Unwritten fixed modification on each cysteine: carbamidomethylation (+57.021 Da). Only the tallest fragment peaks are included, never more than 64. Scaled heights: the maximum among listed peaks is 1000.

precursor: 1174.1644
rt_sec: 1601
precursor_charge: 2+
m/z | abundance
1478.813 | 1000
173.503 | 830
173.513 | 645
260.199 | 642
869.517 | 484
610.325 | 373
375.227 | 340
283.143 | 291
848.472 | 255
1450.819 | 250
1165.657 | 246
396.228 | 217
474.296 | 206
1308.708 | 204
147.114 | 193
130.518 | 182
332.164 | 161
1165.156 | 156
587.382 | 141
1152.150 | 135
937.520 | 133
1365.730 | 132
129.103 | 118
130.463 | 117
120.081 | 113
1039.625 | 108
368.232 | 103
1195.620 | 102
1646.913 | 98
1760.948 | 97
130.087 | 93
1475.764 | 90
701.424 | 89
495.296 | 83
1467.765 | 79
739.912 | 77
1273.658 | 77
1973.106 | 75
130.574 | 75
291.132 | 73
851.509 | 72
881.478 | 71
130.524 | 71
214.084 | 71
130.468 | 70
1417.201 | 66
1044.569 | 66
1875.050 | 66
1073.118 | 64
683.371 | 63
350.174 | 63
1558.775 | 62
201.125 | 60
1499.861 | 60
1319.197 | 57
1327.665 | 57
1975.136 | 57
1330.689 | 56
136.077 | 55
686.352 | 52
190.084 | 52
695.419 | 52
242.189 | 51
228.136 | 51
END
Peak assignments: imm. F (120.081); y(1)-H2O (129.103); y(1)-NH3 (130.087); imm. Y (136.077); y(1) (147.114); int. NL (228.136); y(2)-H2O (242.189); y(2) (260.199); int. PAN (283.143); b(3)-H2O (332.164); b(3) (350.174); y(3) (375.227); int. LPAN (396.228); y(4) (474.296); int. PANLV (495.296); y(5) (587.382); int. PANLVD (610.325); b(12)++ (683.371); y(6) (701.424); b(13)++ (739.912); b(7) (848.472); y(8)-H2O (851.509); y(8) (869.517); b(17)++ (937.520); y(10) (1039.625); b(19)++ (1044.569); y(19)++ (1073.118); parent-H2O++ (1165.156); parent-NH3++ (1165.657); b(10) (1195.620); b(11) (1308.708); b(12) (1365.730); a(13) (1450.819); b(13) (1478.813); y(14) (1499.861); b(15) (1646.913); b(16) (1760.948); b(18) (1973.106)
Hits:
  TTFITQRPSYLGLPANLVDLK (99%)
Mods: none
Monoisotopic mass: 2346.2947 Da
Backbone bonds with an ion: 13 of 20
Taxon: Saccharomyces cerevisiae
Stretches of unproven order: I4-R7, P8-Y10, P14-A15

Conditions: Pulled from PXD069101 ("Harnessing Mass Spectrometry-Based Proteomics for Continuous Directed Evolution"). Taxonomy: Saccharomyces cerevisiae. Sample details: method: nano C18 LC, Orbitrap Fusion DDA, label-free. The proteins were cleaved with trypsin. Fragmentation = HCD.